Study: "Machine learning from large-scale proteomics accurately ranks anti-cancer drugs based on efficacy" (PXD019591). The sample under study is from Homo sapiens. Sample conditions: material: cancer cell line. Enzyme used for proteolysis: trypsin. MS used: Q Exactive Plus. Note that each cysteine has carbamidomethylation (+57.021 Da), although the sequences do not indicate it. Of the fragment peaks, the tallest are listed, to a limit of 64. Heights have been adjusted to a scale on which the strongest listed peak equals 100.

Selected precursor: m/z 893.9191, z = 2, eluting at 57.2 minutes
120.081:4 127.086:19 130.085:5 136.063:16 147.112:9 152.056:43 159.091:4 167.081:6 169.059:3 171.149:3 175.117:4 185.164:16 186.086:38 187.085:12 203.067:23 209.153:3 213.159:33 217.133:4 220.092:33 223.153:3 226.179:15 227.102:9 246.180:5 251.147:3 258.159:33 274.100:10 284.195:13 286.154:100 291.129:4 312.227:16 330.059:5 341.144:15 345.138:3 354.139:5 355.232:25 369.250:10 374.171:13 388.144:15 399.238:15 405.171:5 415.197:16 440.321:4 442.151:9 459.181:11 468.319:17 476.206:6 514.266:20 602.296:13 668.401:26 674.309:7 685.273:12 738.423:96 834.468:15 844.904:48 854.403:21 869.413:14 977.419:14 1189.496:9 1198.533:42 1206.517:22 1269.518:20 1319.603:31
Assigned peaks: 159.091 = imm(W), 203.067 = y2-NH3, 220.092 = y2, 258.159 = a2, 274.100 = y3-NH3, 286.154 = b2, 291.129 = y3, 341.144 = internal-PNE, 345.138 = internal-NET, 388.144 = y4-NH3, 399.238 = b3, 405.171 = y4, 415.197 = internal-WLD, 459.181 = y5-NH3, 476.206 = y5, 514.266 = b4, 685.273 = internal-PNETNE, 854.403 = b7, 1198.533 = b10
What it could be:
1) VWLDPNETNEIANANS (confidence 99%)
Modified residues: none | Elemental formula: C76H115N21O29 | Calculated monoisotopic mass: 1785.8170 Da | Error: +3.7 ppm | Matched intensity: 36% | Backbone bonds with an ion: 9 of 15 | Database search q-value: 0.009 | Protein match: Large ribosomal subunit protein eL19 (RPL19, P84098) | Residues: 22-37 | Stretches of unproven order: V1-W2, P5-E7, T8-E10, N15-S16